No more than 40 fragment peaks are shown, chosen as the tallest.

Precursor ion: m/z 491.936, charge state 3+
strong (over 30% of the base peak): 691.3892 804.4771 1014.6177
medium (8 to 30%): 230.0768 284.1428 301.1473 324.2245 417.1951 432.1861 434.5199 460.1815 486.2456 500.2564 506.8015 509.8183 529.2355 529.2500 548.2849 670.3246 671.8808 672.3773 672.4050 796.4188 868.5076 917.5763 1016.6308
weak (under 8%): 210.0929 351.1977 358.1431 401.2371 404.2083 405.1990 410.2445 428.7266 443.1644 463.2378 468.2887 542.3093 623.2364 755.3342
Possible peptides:
#1 MGN[Deamidated]GVPILDTVTKK: medium, 75%
Observed mass: 1472.786 Da
Explained peaks:
230.0768 → int(GN[Deamidated]G)
324.2245 → int(PIL)
417.1951 → int(DTVT)
443.1644 → b5-NH3
460.1815 → b5
670.3246 → b7
671.8808 → y13^2
691.3892 → y6
804.4771 → y7
917.5763 → y8
1014.6177 → y9

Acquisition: The material is from Flavobacterium johnsoniae. Sample conditions: medium: CYE medium. Digestion of the proteins employed trypsin. Instrument of acquisition: timsTOF Pro.